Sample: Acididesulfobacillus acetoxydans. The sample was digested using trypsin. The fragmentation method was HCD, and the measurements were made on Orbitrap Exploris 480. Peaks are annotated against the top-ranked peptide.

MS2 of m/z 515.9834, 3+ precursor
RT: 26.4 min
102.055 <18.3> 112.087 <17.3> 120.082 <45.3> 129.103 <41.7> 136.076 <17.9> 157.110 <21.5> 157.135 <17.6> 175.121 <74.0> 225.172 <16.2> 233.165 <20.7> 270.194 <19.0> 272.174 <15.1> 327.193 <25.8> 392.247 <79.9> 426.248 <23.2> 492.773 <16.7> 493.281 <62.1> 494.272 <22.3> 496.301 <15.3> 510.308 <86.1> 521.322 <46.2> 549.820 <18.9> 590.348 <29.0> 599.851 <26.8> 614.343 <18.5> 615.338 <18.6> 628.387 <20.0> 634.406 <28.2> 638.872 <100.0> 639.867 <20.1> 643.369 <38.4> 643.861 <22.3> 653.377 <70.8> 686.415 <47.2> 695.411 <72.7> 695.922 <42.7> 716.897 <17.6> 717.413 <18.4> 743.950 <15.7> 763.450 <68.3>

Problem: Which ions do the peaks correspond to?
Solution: 175.121 = y1 | 392.247 = y6++ | 590.348 = y10++ | 638.872 = y11++ | 695.411 = y12++ | 270.194 = b2 | 521.322 = b5 | 634.406 = b6 | 763.450 = b7 | 686.415 = b12++ | 157.110 = y1-H2O | 653.377 = y5-NH3 | 327.193 = y5-NH3++ | 510.308 = parent-NH3+++ | 102.055 = imm(E) | 112.087 = imm(R-NH3)

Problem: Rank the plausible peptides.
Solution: RLPPGLELPRLER (prob. 0.99)